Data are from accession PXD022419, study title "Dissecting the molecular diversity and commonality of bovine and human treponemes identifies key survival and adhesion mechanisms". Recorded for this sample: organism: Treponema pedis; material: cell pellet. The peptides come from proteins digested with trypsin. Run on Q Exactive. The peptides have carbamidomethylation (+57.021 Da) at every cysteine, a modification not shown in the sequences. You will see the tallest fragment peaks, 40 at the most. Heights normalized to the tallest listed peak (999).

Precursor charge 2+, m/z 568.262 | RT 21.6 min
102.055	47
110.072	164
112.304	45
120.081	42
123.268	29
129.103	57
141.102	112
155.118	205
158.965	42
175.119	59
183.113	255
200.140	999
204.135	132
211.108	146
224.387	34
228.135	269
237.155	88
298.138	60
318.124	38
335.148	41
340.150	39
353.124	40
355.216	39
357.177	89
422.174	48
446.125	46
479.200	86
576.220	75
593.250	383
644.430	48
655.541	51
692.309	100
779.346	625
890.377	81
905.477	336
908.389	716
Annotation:
175.12 → y(1)
335.15 → y(2)
422.17 → y(3)
479.20 → y(4)
593.25 → y(5)
692.31 → y(6)
779.35 → y(7)
908.39 → y(8)
228.14 → b(2)
357.18 → b(3)
318.12 → y(2)-NH3
576.22 → y(5)-NH3
890.38 → y(8)-H2O
211.11 → b(2)-NH3
340.15 → b(3)-NH3
200.14 → a(2)
102.06 → immonium E
Possible identities: {"NLESVNGSCR": "confident, 99%"}
Monoisotopic mass: 1134.5088 Da
Share of listed intensity explained: 68%
Backbone bonds with an ion: 8 of 9
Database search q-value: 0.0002
Protein match: (Fe-S)-binding protein (TPE_1246, S6A3P0)
Position in protein: 32-41
Observed mass: 1134.509 Da